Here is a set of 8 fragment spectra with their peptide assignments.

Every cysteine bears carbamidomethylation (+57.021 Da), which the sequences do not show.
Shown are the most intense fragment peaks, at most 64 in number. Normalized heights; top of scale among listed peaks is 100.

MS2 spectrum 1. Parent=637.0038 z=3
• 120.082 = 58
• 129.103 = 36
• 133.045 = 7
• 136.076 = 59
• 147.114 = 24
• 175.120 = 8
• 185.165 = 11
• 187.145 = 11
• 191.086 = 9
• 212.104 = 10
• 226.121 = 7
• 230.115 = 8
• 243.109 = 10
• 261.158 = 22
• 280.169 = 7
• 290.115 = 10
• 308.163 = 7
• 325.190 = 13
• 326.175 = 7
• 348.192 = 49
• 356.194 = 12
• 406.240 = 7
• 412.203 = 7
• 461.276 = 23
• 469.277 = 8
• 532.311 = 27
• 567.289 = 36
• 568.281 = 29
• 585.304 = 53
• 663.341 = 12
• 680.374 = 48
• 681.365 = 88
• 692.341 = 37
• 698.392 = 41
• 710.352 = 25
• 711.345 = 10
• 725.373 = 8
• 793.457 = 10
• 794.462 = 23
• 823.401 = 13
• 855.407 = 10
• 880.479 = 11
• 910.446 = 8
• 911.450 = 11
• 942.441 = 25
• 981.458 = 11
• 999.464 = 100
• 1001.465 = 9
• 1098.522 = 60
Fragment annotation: 147.114: y1 +K, 261.158: y2 +N, 348.192: y3 +S, 461.276: y4 +L, 532.311: y5 +A, 692.341: y6 +C, 855.407: y7 +Y, 942.441: y8 +S, 999.464: y9 +G, 1098.522: y10 +V, 230.115: b2 +QT, 585.304: b6, 698.392: b7 +I, 129.103: y1-H2O, 981.458: y9-H2O, 212.104: b2-H2O, 325.190: b3-H2O, 326.175: b3-NH3, 567.289: b6-H2O, 568.281: b6-NH3, 680.374: b7-H2O, 681.365: b7-NH3, 793.457: b8-H2O, 243.109: internal AGN, 356.194: internal IAGN, 133.045: immonium C(cam), 136.076: immonium Y
Possible identities:
  QTIAGNILVGSYCALSNK (0.99)
Formula: C82H137N23O27S | Calculated mass: 1907.9775 Da | Explained intensity: 75% | Cleavages seen: 13 of 17 | Source protein: Eukaryotic translation initiation factor 6-2 (EIF6-2, Q9M060) | Protein's organism: Arabidopsis thaliana

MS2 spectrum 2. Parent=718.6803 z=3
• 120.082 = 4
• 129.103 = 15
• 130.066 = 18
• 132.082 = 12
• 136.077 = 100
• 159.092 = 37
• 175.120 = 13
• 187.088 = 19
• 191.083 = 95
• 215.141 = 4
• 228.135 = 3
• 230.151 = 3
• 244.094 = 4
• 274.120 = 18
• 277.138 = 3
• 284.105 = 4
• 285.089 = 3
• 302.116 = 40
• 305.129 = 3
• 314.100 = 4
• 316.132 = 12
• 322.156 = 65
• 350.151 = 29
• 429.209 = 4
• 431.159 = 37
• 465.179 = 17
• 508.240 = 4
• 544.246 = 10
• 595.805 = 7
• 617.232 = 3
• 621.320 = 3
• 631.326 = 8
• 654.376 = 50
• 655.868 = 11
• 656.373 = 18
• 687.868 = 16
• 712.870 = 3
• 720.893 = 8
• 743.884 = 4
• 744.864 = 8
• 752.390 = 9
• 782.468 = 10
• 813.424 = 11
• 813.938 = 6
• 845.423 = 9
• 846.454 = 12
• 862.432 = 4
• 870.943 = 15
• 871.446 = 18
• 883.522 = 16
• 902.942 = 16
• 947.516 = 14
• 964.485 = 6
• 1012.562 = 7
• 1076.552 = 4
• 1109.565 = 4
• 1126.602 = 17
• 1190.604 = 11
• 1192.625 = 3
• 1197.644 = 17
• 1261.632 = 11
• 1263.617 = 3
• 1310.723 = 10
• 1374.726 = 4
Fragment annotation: 175.120: y1 +R, 322.156: y2 +M(+15.99), 508.240: y3 +W, 621.320: y4 +L, 947.516: y7 +TKP, 1076.552: y8 +E, 1190.604: y9 +N, 595.805: y9²⁺, 1261.632: y10 +A, 631.326: y10²⁺, 1374.726: y11 +L, 687.868: y11²⁺, 752.390: y12²⁺ +E, 845.423: y13²⁺ +W, 902.942: y14²⁺ +D, 350.151: b2 +YW, 465.179: b3 +D, 305.129: y2-NH3, 654.376: y5-CH4SO, 782.468: y6-CH4SO, 883.522: y7-CH4SO, 1012.562: y8-CH4SO, 1126.602: y9-CH4SO, 1197.644: y10-CH4SO, 1310.723: y11-CH4SO, 655.868: y11-CH4SO²⁺, 813.424: y13-CH4SO²⁺, 870.943: y14-CH4SO²⁺, 230.151: internal TK, 244.094: internal NE, 274.120: internal WD-CO, 302.116: internal WD, 316.132: internal WE, 431.159: internal DWE, 544.246: internal DWEL, 136.077: immonium Y, 159.092: immonium W, 871.446: y14-CH4SO²⁺ iso1
Possible identities:
  YWDWELANETKPLWM(+15.99)R (0.99)
Formula: C101H140N24O27S | Calculated mass: 2153.0040 Da | Explained intensity: 72% | Cleavages seen: 12 of 15

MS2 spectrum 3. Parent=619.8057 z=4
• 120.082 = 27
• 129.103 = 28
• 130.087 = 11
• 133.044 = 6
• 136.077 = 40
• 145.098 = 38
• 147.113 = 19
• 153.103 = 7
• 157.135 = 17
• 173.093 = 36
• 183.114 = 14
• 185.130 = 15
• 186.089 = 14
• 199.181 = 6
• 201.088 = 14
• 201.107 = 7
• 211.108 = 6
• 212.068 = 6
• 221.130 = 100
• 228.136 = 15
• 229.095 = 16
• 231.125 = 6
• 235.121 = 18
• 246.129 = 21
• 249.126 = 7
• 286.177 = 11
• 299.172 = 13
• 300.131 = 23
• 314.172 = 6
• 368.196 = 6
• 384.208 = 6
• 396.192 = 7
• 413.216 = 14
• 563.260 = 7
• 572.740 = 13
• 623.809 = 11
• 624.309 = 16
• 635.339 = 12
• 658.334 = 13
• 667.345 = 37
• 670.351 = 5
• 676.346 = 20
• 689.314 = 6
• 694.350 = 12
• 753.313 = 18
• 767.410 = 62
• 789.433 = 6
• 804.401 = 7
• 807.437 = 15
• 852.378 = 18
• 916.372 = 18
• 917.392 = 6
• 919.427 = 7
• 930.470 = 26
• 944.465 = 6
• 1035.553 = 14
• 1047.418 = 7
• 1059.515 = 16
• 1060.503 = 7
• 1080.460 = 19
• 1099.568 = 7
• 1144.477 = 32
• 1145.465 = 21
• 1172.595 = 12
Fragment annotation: 147.113: y1 +K, 753.313: y6, 916.372: y7 +Y, 1047.418: y8 +M, 1144.477: y9 +P, 572.740: y9²⁺, 228.136: b2 +LN, 413.216: b4 +NA, 129.103: y1-H2O, 130.087: y1-NH3, 173.093: y3-NH3²⁺, 689.314: y6-CH4SO, 852.378: y7-CH4SO, 1059.515: y18-NH3²⁺, 211.108: b2-NH3, 396.192: b4-NH3, 299.172: internal NAI, 300.131: internal NNA, 314.172: internal LAE, 136.077: immonium Y
Possible identities:
  LNNAILAEDKHLPMYDEM(+15.99)SQK (0.90)
Formula: C106H170N28O36S2 | Calculated mass: 2475.1774 Da | Explained intensity: 33% | Cleavages seen: 7 of 20

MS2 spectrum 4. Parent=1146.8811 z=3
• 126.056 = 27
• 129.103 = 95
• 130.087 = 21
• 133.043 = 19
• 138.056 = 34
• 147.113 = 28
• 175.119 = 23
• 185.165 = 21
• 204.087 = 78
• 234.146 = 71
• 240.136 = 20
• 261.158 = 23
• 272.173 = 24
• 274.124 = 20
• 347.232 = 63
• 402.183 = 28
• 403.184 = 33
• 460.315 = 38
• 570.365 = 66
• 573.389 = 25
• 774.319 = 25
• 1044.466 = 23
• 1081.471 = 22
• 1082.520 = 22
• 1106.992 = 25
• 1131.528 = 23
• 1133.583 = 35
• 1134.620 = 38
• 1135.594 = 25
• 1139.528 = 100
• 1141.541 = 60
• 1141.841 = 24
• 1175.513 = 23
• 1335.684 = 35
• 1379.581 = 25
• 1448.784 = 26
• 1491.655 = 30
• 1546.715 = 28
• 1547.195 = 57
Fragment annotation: 147.113: y1 +K, 234.146: y2 +S, 347.232: y3 +I, 460.315: y4 +L, 573.389: y5 +L, 1335.684: y15, 1448.784: y16 +L, 774.319: b7, 1175.513: b10 +CLQ, 1379.581: b12 +GF, 1546.715: b30²⁺, 129.103: y1-H2O, 130.087: y1-NH3, 1547.195: y30-NH3²⁺, 240.136: b2-H2O, 402.183: internal CLQ, 133.043: immonium C(cam)
Possible identities:
  KEAENSDCLQGFQVCHSLGGGTGSGMGTLLISK (0.90)
Formula: C142H232N42O51S3 | Calculated mass: 3437.6014 Da | Explained intensity: 45% | Cleavages seen: 10 of 32

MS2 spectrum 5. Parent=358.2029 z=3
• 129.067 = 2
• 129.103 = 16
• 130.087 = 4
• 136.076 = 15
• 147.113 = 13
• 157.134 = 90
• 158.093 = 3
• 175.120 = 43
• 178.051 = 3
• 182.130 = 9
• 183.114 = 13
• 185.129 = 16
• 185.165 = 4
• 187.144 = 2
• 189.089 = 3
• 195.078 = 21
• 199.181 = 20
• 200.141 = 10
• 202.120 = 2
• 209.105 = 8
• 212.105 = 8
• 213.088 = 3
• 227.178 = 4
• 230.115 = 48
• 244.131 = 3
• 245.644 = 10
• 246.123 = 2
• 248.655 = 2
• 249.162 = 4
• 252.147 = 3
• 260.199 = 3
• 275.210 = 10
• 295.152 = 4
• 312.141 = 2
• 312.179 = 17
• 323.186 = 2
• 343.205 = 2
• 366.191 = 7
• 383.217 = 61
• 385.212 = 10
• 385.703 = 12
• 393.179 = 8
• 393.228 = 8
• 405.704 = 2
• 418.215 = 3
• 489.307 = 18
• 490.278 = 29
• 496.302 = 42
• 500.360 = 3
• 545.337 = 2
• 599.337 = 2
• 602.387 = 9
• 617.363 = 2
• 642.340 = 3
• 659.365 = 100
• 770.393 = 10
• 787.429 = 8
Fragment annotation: 175.120: y1 +R, 312.179: y2 +H, 383.217: y3 +A, 496.302: y4 +I, 248.655: y4²⁺, 659.365: y5 +Y, 787.429: y6 +Q, 185.129: b2 +AI, 158.093: y1-NH3, 295.152: y2-NH3, 366.191: y3-NH3, 642.340: y5-NH3, 770.393: y6-NH3, 385.703: y6-NH3²⁺, 157.134: a2, 202.120: internal TQ-CO, 209.105: internal AH, 212.105: internal TQ-H2O, 230.115: internal TQ, 393.179: internal TQY, 136.076: immonium Y
Possible identities:
  AITQYIAHR (0.99)
Formula: C48H77N15O13 | Calculated mass: 1071.5825 Da | Explained intensity: 66% | Cleavages seen: 7 of 8

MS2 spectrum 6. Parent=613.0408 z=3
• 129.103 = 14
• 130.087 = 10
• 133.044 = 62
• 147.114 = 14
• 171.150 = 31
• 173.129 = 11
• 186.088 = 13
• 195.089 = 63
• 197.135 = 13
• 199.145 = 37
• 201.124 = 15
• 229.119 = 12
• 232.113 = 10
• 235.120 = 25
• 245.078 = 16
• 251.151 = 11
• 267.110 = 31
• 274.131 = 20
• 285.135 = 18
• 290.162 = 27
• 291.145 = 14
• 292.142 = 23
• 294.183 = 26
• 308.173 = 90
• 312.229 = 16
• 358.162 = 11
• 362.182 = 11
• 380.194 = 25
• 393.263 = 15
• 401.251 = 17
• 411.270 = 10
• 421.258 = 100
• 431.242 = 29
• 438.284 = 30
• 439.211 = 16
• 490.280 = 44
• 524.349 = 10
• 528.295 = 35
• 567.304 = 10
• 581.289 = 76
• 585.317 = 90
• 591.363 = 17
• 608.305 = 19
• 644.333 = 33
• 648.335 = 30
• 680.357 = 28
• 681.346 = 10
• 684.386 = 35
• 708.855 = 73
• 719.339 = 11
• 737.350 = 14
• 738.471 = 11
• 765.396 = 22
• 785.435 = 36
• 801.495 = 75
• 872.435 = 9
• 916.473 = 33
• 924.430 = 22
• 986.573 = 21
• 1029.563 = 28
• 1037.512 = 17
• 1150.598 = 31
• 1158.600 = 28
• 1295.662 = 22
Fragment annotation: 147.114: y1 +K, 591.363: y5, 801.495: y7 +PL, 401.251: y7²⁺, 986.573: y9 +GQ, 199.145: b2 +VV, 312.229: b3 +I, 129.103: y1-H2O, 130.087: y1-NH3, 171.150: a2
Possible identities:
  VVILGAAGGIGQPLSLLMK (0.90)
Formula: C84H149N21O22S | Calculated mass: 1836.0907 Da | Explained intensity: 14% | Cleavages seen: 6 of 18

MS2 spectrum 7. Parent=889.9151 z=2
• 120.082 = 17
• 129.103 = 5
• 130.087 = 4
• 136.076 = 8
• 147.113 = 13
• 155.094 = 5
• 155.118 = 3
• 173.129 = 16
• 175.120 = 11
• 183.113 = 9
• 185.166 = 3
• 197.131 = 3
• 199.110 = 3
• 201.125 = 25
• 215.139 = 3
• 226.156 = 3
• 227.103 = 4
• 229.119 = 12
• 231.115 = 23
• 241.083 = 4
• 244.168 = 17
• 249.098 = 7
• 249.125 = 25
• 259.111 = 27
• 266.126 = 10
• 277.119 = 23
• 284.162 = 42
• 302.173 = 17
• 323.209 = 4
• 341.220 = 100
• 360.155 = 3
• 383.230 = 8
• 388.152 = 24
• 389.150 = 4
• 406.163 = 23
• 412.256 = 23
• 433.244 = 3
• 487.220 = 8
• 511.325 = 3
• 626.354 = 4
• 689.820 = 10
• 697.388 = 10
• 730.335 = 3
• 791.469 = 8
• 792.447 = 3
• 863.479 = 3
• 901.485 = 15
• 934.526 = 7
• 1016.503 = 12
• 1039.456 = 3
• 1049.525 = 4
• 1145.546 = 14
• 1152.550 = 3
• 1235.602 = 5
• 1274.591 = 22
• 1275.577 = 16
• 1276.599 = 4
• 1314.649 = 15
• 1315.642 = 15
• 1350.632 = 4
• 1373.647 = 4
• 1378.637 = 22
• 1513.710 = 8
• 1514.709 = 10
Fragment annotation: 175.120: y1 +R, 792.447: y7, 863.479: y8 +A, 934.526: y9 +A, 1049.525: y10 +D, 1235.602: y11 +W, 1350.632: y12 +D, 1513.710: y13 +Y, 266.126: b2 +HQ, 249.098: b2-NH3, 120.082: immonium F, 136.076: immonium Y, 1514.709: y13 iso1
Possible identities:
  HQYDWDAATAANFLR (0.90)
Formula: C80H111N23O24 | Calculated mass: 1777.8172 Da | Explained intensity: 13% | Cleavages seen: 8 of 14

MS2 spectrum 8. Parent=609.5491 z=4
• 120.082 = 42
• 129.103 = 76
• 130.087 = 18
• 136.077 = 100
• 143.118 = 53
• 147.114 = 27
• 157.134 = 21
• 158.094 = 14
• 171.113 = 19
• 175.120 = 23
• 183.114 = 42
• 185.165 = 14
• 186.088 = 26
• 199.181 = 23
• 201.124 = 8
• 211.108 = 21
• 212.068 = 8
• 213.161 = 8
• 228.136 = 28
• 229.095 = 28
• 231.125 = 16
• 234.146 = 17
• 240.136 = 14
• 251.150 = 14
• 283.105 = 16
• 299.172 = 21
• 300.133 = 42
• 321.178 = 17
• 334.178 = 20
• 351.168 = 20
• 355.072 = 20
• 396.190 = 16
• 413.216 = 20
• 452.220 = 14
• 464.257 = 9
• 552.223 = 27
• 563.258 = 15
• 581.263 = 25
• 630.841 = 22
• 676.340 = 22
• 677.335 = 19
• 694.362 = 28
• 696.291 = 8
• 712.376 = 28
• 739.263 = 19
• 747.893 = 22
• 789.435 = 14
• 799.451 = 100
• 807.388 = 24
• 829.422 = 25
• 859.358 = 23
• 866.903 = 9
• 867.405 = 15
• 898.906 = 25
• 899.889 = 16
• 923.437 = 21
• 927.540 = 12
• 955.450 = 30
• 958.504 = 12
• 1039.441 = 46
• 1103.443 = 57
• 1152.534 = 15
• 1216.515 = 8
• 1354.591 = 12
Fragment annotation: 147.114: y1 +K, 234.146: y2 +S, 321.178: y3 +S, 452.220: y4 +M, 581.263: y5 +E, 696.291: y6 +D, 859.358: y7 +Y, 1103.443: y9 +PM(+15.99), 552.223: y9²⁺, 1216.515: y10 +L, 898.906: y15²⁺, 955.450: y16²⁺ +L, 228.136: b2 +LN, 413.216: b4 +NA, 129.103: y1-H2O, 130.087: y1-NH3, 563.258: y5-H2O, 1039.441: y9-CH4SO, 866.903: y15-CH4SO²⁺, 923.437: y16-CH4SO²⁺, 1152.534: y20-H2O²⁺, 211.108: b2-NH3, 396.190: b4-NH3, 299.172: internal NAI, 300.133: internal NNA, 136.077: immonium Y, 867.405: y15-CH4SO²⁺ iso1
Possible identities:
  LNNAILAEDKHLPM(+15.99)YDEMSSK (0.99)
Formula: C104H167N27O36S2 | Calculated mass: 2434.1508 Da | Explained intensity: 47% | Cleavages seen: 13 of 20

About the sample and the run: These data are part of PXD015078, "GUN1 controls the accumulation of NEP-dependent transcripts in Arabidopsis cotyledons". The sample originates from Arabidopsis thaliana. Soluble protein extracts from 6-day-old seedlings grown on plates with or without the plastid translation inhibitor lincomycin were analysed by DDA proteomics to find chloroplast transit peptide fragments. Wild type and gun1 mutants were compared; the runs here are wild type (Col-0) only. The proteins underwent trypsin digestion. MS instrument: Q Exactive.